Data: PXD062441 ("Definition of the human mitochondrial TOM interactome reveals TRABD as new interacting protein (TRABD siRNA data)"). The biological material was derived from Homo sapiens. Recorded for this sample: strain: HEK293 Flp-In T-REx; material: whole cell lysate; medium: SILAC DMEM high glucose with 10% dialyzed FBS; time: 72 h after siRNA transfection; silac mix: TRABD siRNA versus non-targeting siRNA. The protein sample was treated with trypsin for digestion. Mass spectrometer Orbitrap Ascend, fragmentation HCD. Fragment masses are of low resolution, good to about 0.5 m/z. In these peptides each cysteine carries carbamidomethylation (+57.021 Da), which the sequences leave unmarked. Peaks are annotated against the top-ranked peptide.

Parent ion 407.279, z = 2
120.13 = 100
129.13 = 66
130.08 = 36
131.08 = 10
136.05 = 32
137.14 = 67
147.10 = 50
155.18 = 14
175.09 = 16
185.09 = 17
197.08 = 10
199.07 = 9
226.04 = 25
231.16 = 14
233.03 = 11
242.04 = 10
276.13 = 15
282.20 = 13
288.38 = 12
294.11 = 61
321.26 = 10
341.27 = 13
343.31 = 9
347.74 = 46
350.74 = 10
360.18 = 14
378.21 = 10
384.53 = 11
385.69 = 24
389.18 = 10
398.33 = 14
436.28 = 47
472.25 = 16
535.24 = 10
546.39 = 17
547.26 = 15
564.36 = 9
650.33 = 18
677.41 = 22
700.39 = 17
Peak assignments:
  137.14 y1-18
  155.18 y1
  226.04 y2
  233.03 b2-17
  321.26 y3-18
  360.18 b3-18
  378.21 b3
  398.33 precursor-18^2
  436.28 y4
  564.36 y5
  677.41 y6
Proposed peptides:
  K[Label:13C(6)15N(2)]IQPLAK[Label:13C(6)15N(2)], probability 0.99
Share of listed intensity explained: 26%; Bond coverage: 5 of 6; Species: Homo sapiens; Stretches of unproven order: P4-L5